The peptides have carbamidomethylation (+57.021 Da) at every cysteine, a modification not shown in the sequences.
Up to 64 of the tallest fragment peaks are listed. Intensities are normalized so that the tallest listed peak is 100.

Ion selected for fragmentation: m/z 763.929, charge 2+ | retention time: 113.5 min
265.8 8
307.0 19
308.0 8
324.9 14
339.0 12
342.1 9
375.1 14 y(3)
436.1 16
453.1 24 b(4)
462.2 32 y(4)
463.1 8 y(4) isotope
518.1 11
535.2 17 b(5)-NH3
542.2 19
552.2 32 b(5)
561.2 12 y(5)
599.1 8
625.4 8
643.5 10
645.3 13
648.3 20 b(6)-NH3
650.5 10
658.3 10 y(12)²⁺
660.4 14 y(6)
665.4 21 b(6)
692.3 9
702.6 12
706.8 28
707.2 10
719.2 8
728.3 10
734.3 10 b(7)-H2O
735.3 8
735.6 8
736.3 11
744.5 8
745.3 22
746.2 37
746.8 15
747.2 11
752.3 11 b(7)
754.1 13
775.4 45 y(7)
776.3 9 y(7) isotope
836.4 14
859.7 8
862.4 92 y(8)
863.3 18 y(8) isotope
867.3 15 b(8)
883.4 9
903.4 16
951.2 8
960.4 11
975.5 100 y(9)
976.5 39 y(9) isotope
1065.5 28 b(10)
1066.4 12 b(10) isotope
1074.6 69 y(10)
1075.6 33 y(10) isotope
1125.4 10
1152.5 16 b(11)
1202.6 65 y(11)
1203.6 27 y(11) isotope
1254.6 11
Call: NPLQVLSDVVSSLR - 99%
Mods: none
Calculated mass: 1525.8464 Da
Share of listed intensity explained: 63%
Bond coverage: 10 of 13
Neutral mass: 1525.843 Da

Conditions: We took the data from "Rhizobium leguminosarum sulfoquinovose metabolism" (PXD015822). Derived from Rhizobium cf. leguminosarum. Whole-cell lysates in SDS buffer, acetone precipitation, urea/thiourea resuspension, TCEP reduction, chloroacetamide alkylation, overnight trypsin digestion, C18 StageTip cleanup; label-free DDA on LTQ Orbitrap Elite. The sample: material: whole cell lysate; treatment: sulfoquinovose. The protease used was trypsin. Spectra from LTQ Orbitrap Elite, fragmentation method CID. MS2 resolution: low (0.5 m/z tolerance).